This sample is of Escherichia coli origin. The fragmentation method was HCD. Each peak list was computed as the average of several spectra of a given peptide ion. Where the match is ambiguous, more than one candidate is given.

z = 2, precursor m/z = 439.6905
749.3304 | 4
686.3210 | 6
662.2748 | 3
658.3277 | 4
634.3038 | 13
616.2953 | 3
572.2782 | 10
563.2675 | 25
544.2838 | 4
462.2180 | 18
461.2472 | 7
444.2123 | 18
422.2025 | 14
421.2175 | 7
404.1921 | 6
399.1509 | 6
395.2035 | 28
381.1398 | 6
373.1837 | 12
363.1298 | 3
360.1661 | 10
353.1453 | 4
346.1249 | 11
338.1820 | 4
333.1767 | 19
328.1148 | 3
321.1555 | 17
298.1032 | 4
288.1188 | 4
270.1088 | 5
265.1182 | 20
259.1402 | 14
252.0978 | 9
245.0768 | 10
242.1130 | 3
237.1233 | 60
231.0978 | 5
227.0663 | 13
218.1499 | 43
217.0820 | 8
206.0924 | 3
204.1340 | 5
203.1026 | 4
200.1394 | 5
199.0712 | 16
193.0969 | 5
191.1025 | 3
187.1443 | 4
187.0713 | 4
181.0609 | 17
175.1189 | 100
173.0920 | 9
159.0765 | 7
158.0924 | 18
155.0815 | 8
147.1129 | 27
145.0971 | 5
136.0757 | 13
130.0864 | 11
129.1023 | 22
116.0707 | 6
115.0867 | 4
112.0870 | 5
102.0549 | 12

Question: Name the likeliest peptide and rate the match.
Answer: EDATEDAK
Confidence: near certain, 99%
Other possibilities: none in contention

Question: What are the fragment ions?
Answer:
y1	147.1129
y2	218.1499
y3	333.1767
y4	462.2180
y5	563.2675
y6	634.3038
y7	749.3304
b2	245.0768
y1-H2O	129.1023
y1-NH3	130.0864
y2-H2O	200.1394
y4-H2O	444.2123
y6-H2O	616.2953
b2-H2O	227.0663
b3-H2O	298.1032
b4-H2O	399.1509
a1	102.0549
a2	217.0820
a3	288.1188
int. TED-H2O	328.1148
int. TED	346.1249